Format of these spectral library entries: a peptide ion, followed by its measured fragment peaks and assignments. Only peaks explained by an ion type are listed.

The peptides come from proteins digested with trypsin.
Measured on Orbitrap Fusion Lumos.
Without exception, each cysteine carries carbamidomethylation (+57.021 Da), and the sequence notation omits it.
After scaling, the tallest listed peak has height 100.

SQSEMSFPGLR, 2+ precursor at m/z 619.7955
120.081:1.6 imm(F)
175.119:4.8 y1
188.103:1.6 a2
189.087:1.1 internal SE-CO
198.087:1.7 b2-H2O
199.071:6.2 b2-NH3
216.098:20.4 b2
217.082:2.5 internal SE
268.166:1.3 internal PGL
285.120:3.3 b3-H2O
286.105:2.3 b3-NH3
303.130:4.0 b3
345.225:2.1 y3
414.163:2.5 b4-H2O
415.151:1.5 b4-NH3
425.251:13.0 y4-NH3
432.175:1.7 b4
442.278:22.8 y4
572.319:1.7 y5-NH3
589.347:11.4 y5
658.368:1.0 y6-H2O
676.378:32.1 y6
789.415:1.1 y7-H2O
807.419:37.3 y7
918.453:3.6 y8-H2O
936.461:23.7 y8
1005.483:7.3 y9-H2O
1023.494:100.0 y9
1133.544:2.9 y10-H2O
1134.524:6.0 y10-NH3
Chance of being right: 99%

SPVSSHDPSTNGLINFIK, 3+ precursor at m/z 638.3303
157.097:49.8 a2
169.134:19.6 internal PV-CO
185.092:56.7 b2
197.127:15.9 internal PV
228.134:21.6 internal IN
253.093:34.6 internal HD
260.198:17.0 y2
284.161:14.3 b3
340.125:19.1 internal SHD
355.656:17.4 b7²⁺
375.200:37.4 internal INF
395.183:13.4 b8-H2O²⁺
407.264:35.5 y3
427.157:80.3 internal SSHD
440.215:16.6 b5-H2O
504.280:19.8 y4-NH3
521.306:73.4 y4
623.275:91.9 internal PVSSHD
634.391:100.0 y5
692.304:20.4 b7-H2O
710.303:77.0 b7
747.465:15.6 y6
804.497:83.3 y7
876.386:19.2 b9-H2O
918.536:35.4 y8
977.439:13.9 b10-H2O
1019.582:29.2 y9
1186.640:16.9 y11-NH3
1203.669:79.1 y11
Chance of being right: 99%

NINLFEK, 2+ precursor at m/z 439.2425
102.055:1.6 imm(E)
120.081:18.3 imm(F)
129.102:13.9 y1-H2O
130.086:9.9 y1-NH3
147.113:21.0 y1
200.139:100.0 a2
211.108:8.2 b2-NH3
228.134:28.0 b2
233.165:3.5 internal LF-CO
249.123:4.5 internal FE-CO
258.145:20.0 y2-H2O
261.160:3.7 internal LF
276.156:17.7 y2
277.118:8.0 internal FE
341.218:4.1 internal INL
342.177:2.6 b3
375.202:18.4 internal NLF
390.202:1.8 internal LFE
423.224:36.7 y3
488.283:3.4 internal INLF
504.246:3.8 internal NLFE
536.309:14.6 y4
633.322:15.5 y5-NH3
650.349:43.6 y5
763.432:6.2 y6
Chance of being right: 99%